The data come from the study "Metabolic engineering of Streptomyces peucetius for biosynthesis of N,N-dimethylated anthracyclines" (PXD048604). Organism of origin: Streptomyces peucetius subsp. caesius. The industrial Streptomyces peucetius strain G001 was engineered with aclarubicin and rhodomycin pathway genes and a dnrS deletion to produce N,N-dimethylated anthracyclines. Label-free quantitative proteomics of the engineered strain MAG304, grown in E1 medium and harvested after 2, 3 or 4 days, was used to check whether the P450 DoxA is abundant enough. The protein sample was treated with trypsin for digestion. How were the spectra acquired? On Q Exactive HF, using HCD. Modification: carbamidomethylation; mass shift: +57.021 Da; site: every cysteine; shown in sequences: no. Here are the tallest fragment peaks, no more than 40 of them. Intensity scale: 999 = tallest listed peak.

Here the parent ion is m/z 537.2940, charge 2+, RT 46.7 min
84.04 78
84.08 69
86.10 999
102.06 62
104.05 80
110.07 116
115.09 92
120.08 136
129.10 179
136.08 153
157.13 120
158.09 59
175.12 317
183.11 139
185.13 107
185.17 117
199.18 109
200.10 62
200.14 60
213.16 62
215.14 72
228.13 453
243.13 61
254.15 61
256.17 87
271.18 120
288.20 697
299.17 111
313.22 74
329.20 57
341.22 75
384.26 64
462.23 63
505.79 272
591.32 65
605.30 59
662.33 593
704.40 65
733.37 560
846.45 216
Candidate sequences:
#1 AGVLAGMADLR	confident
Formula: C45H80N14O14S; Monoisotopic mass: 1072.5699 Da; Error: +3.3 ppm
Marked peaks:
imm(L/I): 86.10
y_2: 288.20
y_6: 662.33
y_7: 733.37
b_3: 228.13
y_1: 175.12
y_8: 846.45
y_2-NH3: 271.18
internal-LA-CO: 157.13
internal-VL-CO: 185.17
internal-LA: 185.13
imm(M): 104.05
b_4: 341.22
a_4: 313.22
internal-VL: 213.16
a_3: 200.14
y_1-NH3: 158.09
y_5: 605.30